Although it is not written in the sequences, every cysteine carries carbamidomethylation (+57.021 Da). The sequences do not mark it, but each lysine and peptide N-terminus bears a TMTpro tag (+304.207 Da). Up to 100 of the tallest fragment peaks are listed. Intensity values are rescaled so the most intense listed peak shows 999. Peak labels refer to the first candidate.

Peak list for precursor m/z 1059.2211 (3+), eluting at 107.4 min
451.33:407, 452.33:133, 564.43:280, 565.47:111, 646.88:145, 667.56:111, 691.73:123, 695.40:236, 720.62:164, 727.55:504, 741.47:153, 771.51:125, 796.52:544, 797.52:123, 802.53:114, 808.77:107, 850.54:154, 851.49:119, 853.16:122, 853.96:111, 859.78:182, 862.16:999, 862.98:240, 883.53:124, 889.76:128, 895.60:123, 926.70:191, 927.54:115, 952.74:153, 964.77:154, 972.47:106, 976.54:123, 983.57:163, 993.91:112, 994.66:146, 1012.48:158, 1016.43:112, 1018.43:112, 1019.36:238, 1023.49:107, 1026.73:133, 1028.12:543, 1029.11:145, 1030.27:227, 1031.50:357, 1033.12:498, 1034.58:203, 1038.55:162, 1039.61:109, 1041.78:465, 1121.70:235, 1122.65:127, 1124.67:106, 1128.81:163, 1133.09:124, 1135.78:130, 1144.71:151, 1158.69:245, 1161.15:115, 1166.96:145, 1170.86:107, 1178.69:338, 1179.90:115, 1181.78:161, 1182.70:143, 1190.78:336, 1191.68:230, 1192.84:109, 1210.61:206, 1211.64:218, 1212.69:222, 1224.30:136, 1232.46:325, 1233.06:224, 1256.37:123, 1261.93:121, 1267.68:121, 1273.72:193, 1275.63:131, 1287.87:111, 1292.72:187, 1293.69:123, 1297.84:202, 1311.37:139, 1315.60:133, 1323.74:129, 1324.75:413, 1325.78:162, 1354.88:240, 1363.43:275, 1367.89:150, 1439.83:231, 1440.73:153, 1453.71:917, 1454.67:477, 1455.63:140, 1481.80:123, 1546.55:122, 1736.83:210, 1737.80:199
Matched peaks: 451.33 y1 +K; 564.43 y2 +L; 695.40 y3 +M; 796.52 y4 +T; 895.60 y5 +V; 1121.70 y7 +PE; 1178.69 y8 +G; 1292.72 y9 +N; 646.88 y9++; 1439.83 y10 +F; 720.62 y10++; 862.16 y13++ +PSV; 926.70 y14++ +E; 983.57 y15++ +N; 850.54 b4; 1210.61 b7 +NDM; 1324.75 b8 +N; 1453.71 b9 +E; 727.55 b9++; 1736.83 b12 +PSV; 1028.12 b15++ +FNG; 1190.78 b18++ +PEV; 1363.43 b21++ +TML; 1181.78 b18-H2O++; 1232.46 b19-H2O++; 452.33 y1 13C; 797.52 y4 13C; 1122.65 y7 13C; 1293.69 y9 13C; 1325.78 b8 13C; 1440.73 y10 13C; 1454.67 b9 13C; 1737.80 b12 13C
Peptide candidates:
- LFVWNDMNEPSVFNGPEVTMLK [0.99]
Modifications: only the fixed ones
Molecular formula: C133[13C]14H225N29[15N]4O40S2
Monoisotopic mass: 3174.6379 Da
Precursor error: +1.1 ppm
Explained intensity: 48%
Species: Homo sapiens
Precursor neutral mass: 3174.641 Da

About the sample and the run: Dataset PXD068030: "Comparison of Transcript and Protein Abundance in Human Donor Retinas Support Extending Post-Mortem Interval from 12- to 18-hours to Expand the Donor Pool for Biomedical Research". Sample origin: Homo sapiens. Digest: trypsin. Tandem mass spectra were obtained on Orbitrap Eclipse by means of CID fragmentation. MS2 resolution: low (0.5 m/z tolerance).